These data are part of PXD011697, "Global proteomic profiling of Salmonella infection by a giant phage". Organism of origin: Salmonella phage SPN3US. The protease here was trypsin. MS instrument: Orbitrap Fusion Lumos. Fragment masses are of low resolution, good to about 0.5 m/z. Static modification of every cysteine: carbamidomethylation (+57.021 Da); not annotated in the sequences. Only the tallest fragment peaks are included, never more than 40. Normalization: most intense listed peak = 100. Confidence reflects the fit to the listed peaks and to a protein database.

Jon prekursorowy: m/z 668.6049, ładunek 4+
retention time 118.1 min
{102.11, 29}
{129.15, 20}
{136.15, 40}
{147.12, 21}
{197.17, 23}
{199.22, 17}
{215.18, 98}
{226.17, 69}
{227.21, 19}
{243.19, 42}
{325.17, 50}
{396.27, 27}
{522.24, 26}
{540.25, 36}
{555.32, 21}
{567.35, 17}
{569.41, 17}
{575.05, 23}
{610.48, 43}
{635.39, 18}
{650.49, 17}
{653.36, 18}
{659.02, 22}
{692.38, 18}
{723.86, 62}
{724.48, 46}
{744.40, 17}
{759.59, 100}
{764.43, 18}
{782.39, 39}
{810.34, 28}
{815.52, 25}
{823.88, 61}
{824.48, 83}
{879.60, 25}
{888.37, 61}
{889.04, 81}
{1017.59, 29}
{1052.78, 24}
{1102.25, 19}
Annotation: y1 (147.12), y5 (692.38), y9++ (575.05), y10++ (610.48), y12++ (723.86), y13++ (759.59), y14++ (823.88), y15++ (888.37), y19++ (1052.78), y20++ (1102.25), y22+++ (810.34), b2 (243.19), b5 (567.35), b8 (782.39), y1-H2O (129.15), y15-H2O++ (879.60), b8-H2O (764.43), a1 (102.11), a2 (215.18)
Interpretation: EIPQVAGSLEEALNALDLDREFLK via the M+1 peak, 90%
Mods: none
Chemical formula: C118H192N30O40
Monoisotopic mass: 2669.3912 Da
Matched intensity: 52%
Neutral mass: 2670.390 Da (M+1 peak)